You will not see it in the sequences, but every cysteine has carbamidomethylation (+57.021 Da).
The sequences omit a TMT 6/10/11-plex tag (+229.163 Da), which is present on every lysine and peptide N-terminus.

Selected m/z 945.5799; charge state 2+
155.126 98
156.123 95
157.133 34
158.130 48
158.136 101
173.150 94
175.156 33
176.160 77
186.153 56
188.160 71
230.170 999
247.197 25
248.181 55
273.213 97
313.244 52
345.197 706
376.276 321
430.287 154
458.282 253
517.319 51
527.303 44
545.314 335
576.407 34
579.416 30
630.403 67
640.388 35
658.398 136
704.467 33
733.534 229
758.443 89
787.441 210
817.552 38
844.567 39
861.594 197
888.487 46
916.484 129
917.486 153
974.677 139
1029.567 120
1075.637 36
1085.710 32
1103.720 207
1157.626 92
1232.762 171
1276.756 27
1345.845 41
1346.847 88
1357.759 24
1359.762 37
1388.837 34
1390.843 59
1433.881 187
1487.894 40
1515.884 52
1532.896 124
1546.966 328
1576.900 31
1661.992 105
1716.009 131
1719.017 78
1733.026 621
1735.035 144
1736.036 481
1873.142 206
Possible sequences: {"DLSLEEIQKK": 0.99}
Modified residues: only the fixed ones | Molecular formula: C76[13C]12H151N16[15N]3O25 | Mass error: +0.5 ppm | Backbone bonds with an ion: 9 of 9 | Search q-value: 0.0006 | Order not shown by the fragments: none
Identified fragments: whole tag = 230.170, b1 = 345.197, y1 = 376.276, a2 = 430.287, b2 = 458.282, a3 = 517.319, b3-H2O = 527.303, b3 = 545.314, a4 = 630.403, b4-H2O = 640.388, b4 = 658.398, y2 = 733.534, b5 = 787.441, y3-NH3 = 844.567, y3 = 861.594, a6 = 888.487, b6 = 916.484, y4 = 974.677, b7 = 1029.567, y5-H2O = 1085.710, y5 = 1103.720, b8 = 1157.626, y6 = 1232.762, y7 = 1345.845

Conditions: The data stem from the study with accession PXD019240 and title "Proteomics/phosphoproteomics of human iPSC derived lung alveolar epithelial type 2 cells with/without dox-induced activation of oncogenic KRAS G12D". The sample was obtained from Homo sapiens. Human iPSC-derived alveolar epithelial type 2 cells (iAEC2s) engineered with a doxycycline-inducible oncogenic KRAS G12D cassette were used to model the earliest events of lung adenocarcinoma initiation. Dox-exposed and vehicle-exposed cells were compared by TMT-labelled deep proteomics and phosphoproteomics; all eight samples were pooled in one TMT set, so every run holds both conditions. Conditions of this sample: strain: iPSC line with NKX2-1 GFP and SFTPC tdTomato reporters; material: iPSC-derived alveolar epithelial type 2 cells; genotype: doxycycline-inducible KRAS G12D in AAVS1; extract: whole proteome; tmt mix: doxycycline vs vehicle. The protein sample was treated with trypsin for digestion. These spectra were measured on Q Exactive HF-X. Fragments with a clear isotope pattern were recalculated as singly charged ions.